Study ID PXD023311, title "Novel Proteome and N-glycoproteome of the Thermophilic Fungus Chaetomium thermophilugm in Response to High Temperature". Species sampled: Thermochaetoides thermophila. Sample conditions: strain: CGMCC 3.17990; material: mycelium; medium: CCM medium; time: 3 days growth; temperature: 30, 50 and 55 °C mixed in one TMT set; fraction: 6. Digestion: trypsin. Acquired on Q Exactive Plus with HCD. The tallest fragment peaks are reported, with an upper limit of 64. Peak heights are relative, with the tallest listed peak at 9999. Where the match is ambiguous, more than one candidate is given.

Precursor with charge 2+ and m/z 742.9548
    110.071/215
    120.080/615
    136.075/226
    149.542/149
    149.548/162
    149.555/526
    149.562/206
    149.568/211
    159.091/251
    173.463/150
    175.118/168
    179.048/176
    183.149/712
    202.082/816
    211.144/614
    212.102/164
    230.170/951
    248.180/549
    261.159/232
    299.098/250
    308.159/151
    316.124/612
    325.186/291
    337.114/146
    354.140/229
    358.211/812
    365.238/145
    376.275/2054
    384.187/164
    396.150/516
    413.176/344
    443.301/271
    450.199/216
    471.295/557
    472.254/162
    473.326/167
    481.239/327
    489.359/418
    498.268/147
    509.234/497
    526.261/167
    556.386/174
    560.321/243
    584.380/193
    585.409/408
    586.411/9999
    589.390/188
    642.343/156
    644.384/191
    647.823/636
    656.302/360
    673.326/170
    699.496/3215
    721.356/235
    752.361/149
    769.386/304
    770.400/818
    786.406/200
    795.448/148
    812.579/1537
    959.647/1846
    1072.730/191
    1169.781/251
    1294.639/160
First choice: SNNPIFLLPLK(+229.16)
Chance of being right: 0.99
Molecular formula: C68[13C]4H118N15[15N]O17 | Intensity explained: 78% | Bonds covered: 9 of 10 | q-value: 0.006 | Protein match: Probable Xaa-Pro aminopeptidase P (CTHT_0022480, G0S4E0) | Protein positions: 258-268 | Organism: Chaetomium thermophilum | Residues the ladder does not order: S1-N2
Fragment matches:
120.080 → Imm-F
183.149 → internal PI-CO
202.082 → b2
211.144 → internal PI
212.102 → internal NP
230.170 → tag ion
261.159 → internal IF
299.098 → b3-NH3
316.124 → b3
325.186 → internal NPI
358.211 → internal PIF
376.275 → y1
396.150 → b4-NH3
413.176 → b4
471.295 → internal PIFL
472.254 → internal NPIF
489.359 → y2
498.268 → a5
509.234 → b5-NH3
526.261 → b5
584.380 → internal PIFLL
586.411 → y3
656.302 → b6-NH3
673.326 → b6
699.496 → y4
769.386 → b7-NH3
786.406 → b7
812.579 → y5
959.647 → y6
1072.730 → y7
1169.781 → y8